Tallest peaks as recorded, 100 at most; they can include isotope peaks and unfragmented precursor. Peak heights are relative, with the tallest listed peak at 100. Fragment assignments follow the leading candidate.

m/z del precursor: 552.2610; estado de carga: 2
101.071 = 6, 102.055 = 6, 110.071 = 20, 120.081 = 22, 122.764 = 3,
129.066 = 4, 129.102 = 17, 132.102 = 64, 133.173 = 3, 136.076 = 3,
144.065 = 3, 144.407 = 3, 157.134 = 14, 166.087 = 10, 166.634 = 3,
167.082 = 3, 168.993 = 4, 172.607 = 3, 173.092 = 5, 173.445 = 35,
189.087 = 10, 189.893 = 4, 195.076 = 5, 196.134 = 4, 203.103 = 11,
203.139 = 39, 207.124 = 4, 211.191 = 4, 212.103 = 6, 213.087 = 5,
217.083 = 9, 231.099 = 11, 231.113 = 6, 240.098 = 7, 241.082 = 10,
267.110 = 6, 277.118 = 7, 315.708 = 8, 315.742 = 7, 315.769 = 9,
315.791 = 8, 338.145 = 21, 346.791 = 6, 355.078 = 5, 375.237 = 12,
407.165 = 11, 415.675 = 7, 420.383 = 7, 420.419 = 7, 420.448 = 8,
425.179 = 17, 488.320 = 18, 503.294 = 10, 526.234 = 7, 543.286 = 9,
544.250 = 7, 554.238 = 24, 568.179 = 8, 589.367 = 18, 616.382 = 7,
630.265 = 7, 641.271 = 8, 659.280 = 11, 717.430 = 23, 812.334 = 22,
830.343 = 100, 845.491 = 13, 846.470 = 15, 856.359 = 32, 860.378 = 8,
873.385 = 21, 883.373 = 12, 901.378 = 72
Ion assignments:
  830.343 b8
  901.378 b9
  132.102 y1
  203.139 y2
  554.238 b5-H2O
  812.334 b8-H2O
  120.081 imm. F
  338.145 b3
  873.385 a9
  110.071 imm. H
  425.179 b4
  883.373 b9-H2O
  407.165 b4-H2O
  659.280 b6
  641.271 b6-H2O
  415.675 b8++
  101.071 GA-CO internal
  267.110 EH internal
  102.055 imm. E
  173.092 a2
  129.066 GA internal
Best hit: AEHSFSNGAAL
Conf.: 99%
Elemental formula: C47H70N14O17; Calculated monoisotopic mass: 1102.5043 Da; Matched intensity: 52%; From protein: Chromodomain-helicase-DNA-binding protein 6 (CHD6, Q8TD26)

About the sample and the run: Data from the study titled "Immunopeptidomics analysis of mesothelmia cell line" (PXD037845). The sample was sourced from Homo sapiens. The samples were not digested with a protease. The mass spectrometer used for acquisition was Orbitrap Fusion.